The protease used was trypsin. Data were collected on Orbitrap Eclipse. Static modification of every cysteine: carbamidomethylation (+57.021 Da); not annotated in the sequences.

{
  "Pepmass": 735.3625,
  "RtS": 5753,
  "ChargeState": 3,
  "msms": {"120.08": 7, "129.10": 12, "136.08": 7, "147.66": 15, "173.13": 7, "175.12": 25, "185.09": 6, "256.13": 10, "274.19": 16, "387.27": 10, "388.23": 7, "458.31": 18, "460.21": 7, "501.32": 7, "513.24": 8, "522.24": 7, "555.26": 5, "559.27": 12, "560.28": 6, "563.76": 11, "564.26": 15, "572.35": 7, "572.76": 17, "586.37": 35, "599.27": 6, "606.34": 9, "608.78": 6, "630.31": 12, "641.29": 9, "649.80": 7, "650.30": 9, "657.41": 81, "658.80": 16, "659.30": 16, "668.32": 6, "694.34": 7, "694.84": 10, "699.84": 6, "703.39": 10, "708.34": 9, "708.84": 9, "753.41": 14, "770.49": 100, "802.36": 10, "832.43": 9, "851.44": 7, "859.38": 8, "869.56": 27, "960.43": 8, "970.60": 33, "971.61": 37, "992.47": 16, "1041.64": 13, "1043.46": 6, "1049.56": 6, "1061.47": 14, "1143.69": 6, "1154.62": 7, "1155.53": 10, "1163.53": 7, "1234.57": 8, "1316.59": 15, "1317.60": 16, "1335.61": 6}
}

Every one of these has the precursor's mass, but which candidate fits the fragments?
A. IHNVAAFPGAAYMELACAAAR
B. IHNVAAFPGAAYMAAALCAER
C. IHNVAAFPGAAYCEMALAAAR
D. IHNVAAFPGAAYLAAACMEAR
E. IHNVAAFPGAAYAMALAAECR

Candidate C, IHNVAAFPGAAYCEMALAAAR.

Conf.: 0.99
Fragment assignments:
ion	m/z
Imm-F	120.08
Imm-Y	136.08
y1	175.12
y4	388.23
y5	501.32
y6	572.35
b6	606.34
y7	703.39
b7	753.41
y8	832.43
y9	992.47
b11	1049.56
y10	1155.53
Likely also present: KTDDVAGDGTTTATVLAQALVR, 3+, precursor 735.06. Ions: y2 274.19, y3 387.27, y4 458.31, b5 559.27, y5 586.37, b6 630.31, y6 657.41, y7 770.49, b8 802.36, b9 859.38, y8 869.56, b10 960.43, y9 970.60, y10 1041.64, b11 1061.47